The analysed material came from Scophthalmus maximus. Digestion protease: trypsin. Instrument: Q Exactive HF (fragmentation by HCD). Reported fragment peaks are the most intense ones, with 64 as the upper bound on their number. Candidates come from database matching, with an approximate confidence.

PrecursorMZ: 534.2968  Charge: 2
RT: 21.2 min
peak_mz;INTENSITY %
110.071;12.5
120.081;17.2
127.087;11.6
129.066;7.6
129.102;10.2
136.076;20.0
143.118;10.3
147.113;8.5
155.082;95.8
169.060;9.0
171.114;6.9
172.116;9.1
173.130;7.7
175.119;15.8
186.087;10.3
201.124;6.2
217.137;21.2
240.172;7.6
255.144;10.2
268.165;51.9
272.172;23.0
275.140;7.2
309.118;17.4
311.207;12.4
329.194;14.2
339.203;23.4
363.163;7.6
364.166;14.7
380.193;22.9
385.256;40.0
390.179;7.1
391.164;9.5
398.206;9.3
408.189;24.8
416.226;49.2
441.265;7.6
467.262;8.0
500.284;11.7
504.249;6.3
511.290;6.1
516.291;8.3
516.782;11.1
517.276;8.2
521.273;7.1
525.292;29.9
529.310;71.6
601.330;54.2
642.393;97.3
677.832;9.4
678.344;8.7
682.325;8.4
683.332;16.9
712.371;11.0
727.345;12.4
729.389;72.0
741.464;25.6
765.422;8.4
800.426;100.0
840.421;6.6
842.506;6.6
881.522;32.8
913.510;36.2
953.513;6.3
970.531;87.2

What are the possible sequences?
PGLAQTDLPR
Conf.: 0.99

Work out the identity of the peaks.
175.119  y1
272.172  y2
385.256  y3
500.284  y4
601.330  y5
729.389  y6
800.426  y7
913.510  y8
970.531  y9
155.082  b2
268.165  b3
339.203  b4
467.262  b5
683.332  b7
255.144  y2-NH3
953.513  y9-NH3
127.087  a2
240.172  a3
311.207  a4
525.292  prec-H2O(2+)
143.118  internal GL-CO
171.114  internal GL